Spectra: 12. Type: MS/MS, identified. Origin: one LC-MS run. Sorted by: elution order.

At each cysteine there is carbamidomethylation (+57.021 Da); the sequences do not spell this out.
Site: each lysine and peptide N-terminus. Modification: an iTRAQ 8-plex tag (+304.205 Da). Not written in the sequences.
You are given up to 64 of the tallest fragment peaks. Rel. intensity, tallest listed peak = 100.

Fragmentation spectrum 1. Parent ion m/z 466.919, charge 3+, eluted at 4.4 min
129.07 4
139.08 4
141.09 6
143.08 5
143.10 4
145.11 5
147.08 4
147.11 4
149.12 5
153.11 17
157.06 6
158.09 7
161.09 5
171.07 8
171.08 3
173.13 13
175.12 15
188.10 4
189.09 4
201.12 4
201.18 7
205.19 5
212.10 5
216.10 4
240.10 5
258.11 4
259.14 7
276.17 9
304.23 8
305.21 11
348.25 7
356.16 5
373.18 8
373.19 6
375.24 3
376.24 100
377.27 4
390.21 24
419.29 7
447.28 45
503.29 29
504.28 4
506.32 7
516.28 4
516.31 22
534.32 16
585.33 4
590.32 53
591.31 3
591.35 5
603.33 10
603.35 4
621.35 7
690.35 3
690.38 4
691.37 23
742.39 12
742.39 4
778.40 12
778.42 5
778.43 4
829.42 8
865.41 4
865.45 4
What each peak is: y1 +R (175.12); y2 +T (276.17); y3 +N (390.21); y4 +L (503.29); y5 +S (590.32); y6 +T (691.37); y7 +S (778.40); y8 +S (865.45); b1 +A (376.24); b2 +A (447.28); b3 +S (534.32); b4 +S (621.35); y1-NH3 (158.09); y2-NH3 (259.14); y3-NH3 (373.18); b3-H2O (516.31); b4-H2O (603.33); a1 (348.25); a2 (419.29); a3 (506.32); int(ST-CO) (161.09); int(ST-H2O) (171.07); int(SL-CO) (173.13); int(NT-CO) (188.10); int(ST) (189.09); int(SL) (201.12); int(NT) (216.10)
Best match: AASSSTSLNTR, probability 0.99
Cleavages seen: 10 of 10; Protein's organism: Arachis hypogaea

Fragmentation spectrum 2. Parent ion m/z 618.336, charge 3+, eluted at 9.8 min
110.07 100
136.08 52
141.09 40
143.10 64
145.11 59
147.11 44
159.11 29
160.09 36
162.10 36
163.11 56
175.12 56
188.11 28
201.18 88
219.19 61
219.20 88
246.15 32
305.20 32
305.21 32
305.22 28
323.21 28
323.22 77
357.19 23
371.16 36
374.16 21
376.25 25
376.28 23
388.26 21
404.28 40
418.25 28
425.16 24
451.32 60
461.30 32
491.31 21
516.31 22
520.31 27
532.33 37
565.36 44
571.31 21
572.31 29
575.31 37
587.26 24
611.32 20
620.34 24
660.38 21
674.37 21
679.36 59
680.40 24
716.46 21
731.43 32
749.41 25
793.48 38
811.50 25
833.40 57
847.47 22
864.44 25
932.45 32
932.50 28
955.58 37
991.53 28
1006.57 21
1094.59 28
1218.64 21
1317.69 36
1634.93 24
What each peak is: y1 +R (175.12); y2 +A (246.15); y4 +RN (516.31); y5 +Y (679.36); b1 +A (376.25); b3 +VG (532.33); b6 +VWD (932.50); imm(Y) (136.08)
Best match: AVGVWDEIYRNAR, probability 0.90
Cleavages seen: 7 of 12

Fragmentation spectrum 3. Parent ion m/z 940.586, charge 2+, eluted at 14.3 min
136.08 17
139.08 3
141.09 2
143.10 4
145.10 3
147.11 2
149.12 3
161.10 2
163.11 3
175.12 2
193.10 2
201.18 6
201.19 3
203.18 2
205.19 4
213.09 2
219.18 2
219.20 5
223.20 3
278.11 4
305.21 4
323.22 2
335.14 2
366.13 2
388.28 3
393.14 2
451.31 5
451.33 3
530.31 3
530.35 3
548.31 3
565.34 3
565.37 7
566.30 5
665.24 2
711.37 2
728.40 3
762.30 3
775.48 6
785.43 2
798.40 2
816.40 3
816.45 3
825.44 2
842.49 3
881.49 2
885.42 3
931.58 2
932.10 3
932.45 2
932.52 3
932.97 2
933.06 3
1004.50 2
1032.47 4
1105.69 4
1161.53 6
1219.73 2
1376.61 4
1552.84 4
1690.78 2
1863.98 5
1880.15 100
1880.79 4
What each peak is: y1 +R (175.12); y6 (775.48); b4 (1105.69); b5 +N (1219.73); precursor-H2O 2+ (931.58)
Best match: RKPDNIIIFR, probability 0.90
Cleavages seen: 3 of 9

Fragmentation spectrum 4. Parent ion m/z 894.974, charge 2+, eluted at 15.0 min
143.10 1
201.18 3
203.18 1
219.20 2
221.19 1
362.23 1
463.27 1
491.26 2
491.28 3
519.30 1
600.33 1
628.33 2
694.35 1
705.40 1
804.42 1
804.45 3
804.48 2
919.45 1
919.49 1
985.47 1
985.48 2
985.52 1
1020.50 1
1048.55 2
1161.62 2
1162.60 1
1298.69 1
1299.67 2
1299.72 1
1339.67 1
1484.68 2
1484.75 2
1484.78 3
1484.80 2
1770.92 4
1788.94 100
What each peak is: y5 (519.30); y7 +SV (705.40); y8 +V (804.45); y9 +D (919.49); y10 +E (1048.55); y11 +L (1161.62); y12 +H (1298.69); b1 +G (362.23); b2 +E (491.28); b3 +H (628.33); b6 +LED (985.48); b10-H2O (1339.67); a2 (463.27); a3 (600.33)
Best match: GEHLEDVSVSLSGR, probability 0.90
Cleavages seen: 8 of 13

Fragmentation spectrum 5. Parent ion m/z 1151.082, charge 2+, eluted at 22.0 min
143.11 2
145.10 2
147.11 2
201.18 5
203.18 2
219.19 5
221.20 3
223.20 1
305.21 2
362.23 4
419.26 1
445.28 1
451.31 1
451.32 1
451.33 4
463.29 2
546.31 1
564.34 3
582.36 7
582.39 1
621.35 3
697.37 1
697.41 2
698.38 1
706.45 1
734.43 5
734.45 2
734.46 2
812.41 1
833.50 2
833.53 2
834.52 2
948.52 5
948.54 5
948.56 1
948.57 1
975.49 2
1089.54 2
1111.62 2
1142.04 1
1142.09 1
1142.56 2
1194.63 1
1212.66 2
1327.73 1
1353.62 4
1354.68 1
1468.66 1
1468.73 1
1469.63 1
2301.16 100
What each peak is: y1 +K (451.32); y2 +M (582.36); y3 +D (697.37); y4 +D (812.41); y5 +Y (975.49); y6 +N (1089.54); y8 +YT (1353.62); y9 +D (1468.66); b1 +G (362.23); b2 +T (463.29); b3 +T (564.34); b4 +G (621.35); b5 +I (734.43); b6 +V (833.50); b7 +D (948.54); b9 +YT (1212.66); b2-H2O (445.28); b3-H2O (546.31); b9-H2O (1194.63); precursor-H2O 2+ (1142.09); precursor-NH3 2+ (1142.56); precursor (2301.16); tag ion (305.21)
Best match: GTTGIVDYTNYDDMK, probability 0.99
Cleavages seen: 13 of 14; Protein's organism: Arachis hypogaea

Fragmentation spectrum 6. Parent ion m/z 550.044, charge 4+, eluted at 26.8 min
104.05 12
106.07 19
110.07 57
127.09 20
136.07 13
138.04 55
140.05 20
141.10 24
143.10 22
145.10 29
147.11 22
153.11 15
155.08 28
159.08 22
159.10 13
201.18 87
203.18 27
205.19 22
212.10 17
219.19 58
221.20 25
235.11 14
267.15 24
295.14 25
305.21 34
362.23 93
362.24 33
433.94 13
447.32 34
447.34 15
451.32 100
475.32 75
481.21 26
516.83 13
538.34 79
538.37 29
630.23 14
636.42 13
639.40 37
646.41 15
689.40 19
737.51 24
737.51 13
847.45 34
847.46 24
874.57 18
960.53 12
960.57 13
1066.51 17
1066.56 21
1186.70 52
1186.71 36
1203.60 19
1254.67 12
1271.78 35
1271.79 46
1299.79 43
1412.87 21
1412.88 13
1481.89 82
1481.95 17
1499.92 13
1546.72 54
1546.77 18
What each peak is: y1 +K (451.32); y2 +S (538.34); b1 +G (362.23); b2 +I (475.32); b4 +VD (689.40); b7 +FDD (1066.51); b8 +H (1203.60); b11 +LDD (1546.72); a2 (447.32); imm(H) (110.07); tag ion (305.21)
Best match: GIVDFDDHLDDISK, probability 0.90
Cleavages seen: 8 of 13

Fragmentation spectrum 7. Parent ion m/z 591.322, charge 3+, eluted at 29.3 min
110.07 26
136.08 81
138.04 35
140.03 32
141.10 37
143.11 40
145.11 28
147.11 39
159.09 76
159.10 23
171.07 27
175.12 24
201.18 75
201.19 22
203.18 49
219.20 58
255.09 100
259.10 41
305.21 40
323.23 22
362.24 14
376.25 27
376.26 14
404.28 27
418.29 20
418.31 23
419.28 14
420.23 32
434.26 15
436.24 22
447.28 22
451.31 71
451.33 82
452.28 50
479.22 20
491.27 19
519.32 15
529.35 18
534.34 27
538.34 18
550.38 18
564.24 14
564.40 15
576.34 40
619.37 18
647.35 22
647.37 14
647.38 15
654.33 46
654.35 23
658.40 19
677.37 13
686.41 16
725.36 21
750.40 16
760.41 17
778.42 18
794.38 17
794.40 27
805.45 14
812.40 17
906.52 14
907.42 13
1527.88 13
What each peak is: y1 +K (451.31); y2 +V (550.38); b1 +A (376.25); b2 +A (447.28); b3 +E (576.34); b4 +A (647.37); b5 +M (778.42); y8-H2O 2+ (654.33); b5-H2O (760.41); a4 (619.37); imm(W) (159.09)
Best match: AAEAMEEWVK, probability 0.99
Cleavages seen: 7 of 9; Protein's organism: Arachis hypogaea

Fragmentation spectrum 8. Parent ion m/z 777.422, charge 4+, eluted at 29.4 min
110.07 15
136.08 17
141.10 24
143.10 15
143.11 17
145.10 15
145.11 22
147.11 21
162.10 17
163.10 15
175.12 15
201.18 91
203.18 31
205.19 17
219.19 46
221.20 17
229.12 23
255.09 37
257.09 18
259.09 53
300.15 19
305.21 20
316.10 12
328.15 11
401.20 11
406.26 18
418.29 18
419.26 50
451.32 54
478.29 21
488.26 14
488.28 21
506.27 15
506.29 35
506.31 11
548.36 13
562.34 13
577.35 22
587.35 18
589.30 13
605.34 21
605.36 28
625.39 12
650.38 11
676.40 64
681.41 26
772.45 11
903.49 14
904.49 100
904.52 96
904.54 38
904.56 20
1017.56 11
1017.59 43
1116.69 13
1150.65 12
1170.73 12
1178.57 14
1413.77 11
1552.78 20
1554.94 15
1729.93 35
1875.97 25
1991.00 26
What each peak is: y1 +K (451.32); y3 +TE (681.41); y5 +GK (1170.73); y6 2+ +E (650.38); y10 (1729.93); y12 +NF (1991.00); b1 +N (419.26); b2 +S (506.29); b3 +V (605.36); b4 +A (676.40); b6 +LD (904.52); b7 +I (1017.59); y2-H2O (562.34); y4-H2O 2+ (548.36); y5-NH3 2+ (577.35); b2-H2O (488.28); b3-H2O (587.35); b5-NH3 (772.45); a2 (478.29)
Best match: NSVALDIVNFGEEDEGKTEK, probability 0.99
Cleavages seen: 12 of 19; Protein's organism: Arachis hypogaea

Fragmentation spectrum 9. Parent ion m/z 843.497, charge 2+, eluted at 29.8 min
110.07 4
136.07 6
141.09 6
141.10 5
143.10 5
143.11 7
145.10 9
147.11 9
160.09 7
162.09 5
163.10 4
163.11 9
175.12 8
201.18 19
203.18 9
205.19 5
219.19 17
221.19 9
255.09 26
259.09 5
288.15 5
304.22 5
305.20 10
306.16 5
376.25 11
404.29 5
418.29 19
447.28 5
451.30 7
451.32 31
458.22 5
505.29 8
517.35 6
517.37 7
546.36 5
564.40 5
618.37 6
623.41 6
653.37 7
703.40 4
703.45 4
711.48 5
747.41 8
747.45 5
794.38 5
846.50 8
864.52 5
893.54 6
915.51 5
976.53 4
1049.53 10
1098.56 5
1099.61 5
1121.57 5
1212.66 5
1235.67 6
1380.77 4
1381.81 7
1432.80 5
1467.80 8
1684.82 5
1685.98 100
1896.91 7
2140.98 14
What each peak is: y1 +K (451.32); y2 +I (564.40); y3 +F (711.48); b1 +A (376.25); b2 +E (505.29); b3 +L (618.37); b4 +E (747.41); b5 +V (846.50); b8 +EFI (1235.67)
Best match: AELEVEFIK, probability 0.99
Cleavages seen: 8 of 8; Protein's organism: Arachis hypogaea

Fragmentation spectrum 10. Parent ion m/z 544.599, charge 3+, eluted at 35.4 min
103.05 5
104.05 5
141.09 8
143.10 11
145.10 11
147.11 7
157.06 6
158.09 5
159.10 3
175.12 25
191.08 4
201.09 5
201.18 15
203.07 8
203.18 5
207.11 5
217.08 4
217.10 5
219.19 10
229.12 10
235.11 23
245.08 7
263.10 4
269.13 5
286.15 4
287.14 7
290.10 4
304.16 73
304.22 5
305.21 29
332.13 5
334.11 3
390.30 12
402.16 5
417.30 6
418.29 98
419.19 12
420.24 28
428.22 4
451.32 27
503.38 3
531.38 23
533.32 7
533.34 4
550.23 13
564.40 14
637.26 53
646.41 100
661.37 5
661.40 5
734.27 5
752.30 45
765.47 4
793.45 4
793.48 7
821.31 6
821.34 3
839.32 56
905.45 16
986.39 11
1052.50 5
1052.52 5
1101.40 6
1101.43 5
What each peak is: y1 +R (175.12); y2 +E (304.16); y3 +D (419.19); y4 +M (550.23); y5 +S (637.26); y6 +D (752.30); y7 +S (839.32); y8 +F (986.39); y9 +D (1101.43); b1 +L (418.29); b2 +L (531.38); b3 +D (646.41); b4 +F (793.48); y1-NH3 (158.09); y2-H2O (286.15); y2-NH3 (287.14); y3-NH3 (402.16); y6-H2O (734.27); y7-H2O (821.31); a1 (390.30); a2 (503.38); int(SD) (203.07); int(FS-CO) (207.11); int(DE-CO) (217.08); int(FS-H2O) (217.10); int(LD) (229.12); int(FS) (235.11); int(DE) (245.08); int(DF) (263.10); int(SDS) (290.10); int(DSM) (334.11); imm(M) (104.05)
Best match: LLDFSDSMDER, probability 0.99
Cleavages seen: 10 of 10; Protein's organism: Arachis hypogaea

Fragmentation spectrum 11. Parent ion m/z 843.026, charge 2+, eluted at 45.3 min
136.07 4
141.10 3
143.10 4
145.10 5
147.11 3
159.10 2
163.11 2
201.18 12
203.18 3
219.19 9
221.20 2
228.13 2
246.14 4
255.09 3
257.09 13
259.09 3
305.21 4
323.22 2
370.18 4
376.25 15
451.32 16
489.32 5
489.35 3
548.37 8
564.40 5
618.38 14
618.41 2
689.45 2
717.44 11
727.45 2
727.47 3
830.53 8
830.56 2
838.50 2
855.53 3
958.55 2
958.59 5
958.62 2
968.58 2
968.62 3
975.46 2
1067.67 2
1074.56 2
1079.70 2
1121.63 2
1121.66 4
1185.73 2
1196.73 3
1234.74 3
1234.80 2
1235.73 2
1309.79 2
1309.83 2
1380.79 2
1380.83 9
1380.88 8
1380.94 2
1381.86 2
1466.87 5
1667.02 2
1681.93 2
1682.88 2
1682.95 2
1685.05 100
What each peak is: y1 +K (451.32); y2 +L (564.40); y3 +Y (727.47); y4 +Q (855.53); y5 +I (968.62); y6 +V (1067.67); y7 +E (1196.73); y8 +L (1309.79); b1 +A (376.25); b3 +LE (618.38); b4 +V (717.44); b5 +I (830.53); b6 +Q (958.59); b7 +Y (1121.66); b8 +L (1234.74); y4-NH3 (838.50); a4 (689.45); precursor (1685.05); imm(Y) (136.07); tag ion (305.21)
Best match: ALEVIQYLK, probability 0.99
Cleavages seen: 8 of 8

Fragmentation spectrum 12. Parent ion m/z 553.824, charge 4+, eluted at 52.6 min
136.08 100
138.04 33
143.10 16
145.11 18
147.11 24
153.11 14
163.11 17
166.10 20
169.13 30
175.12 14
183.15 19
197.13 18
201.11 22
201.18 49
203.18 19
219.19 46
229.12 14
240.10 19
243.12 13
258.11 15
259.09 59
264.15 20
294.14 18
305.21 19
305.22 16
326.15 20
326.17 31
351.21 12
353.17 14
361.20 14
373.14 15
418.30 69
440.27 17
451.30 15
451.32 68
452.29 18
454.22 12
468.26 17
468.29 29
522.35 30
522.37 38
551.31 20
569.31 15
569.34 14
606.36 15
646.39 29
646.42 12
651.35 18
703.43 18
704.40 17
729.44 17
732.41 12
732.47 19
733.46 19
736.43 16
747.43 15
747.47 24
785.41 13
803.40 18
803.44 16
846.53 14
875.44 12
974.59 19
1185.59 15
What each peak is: y1 +K (451.32); y2 +A (522.35); b1 +L (418.30); b3 +LD (646.42); b4 +T (747.47); b5 +V (846.53); b6 +Q (974.59); b4-H2O (729.44)
Best match: LLDTVQQNLFDVAK, probability 0.90
Cleavages seen: 7 of 13

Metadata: The sample is from Arachis hypogaea. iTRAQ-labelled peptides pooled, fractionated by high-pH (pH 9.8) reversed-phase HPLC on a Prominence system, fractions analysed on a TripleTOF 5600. Conditions of this sample: run type: fraction series; material: shell; extract: high-pH reversed-phase peptide fraction; itraq channels: mixed treatment conditions. Digested with trypsin. Note that the instrument was TripleTOF 5600.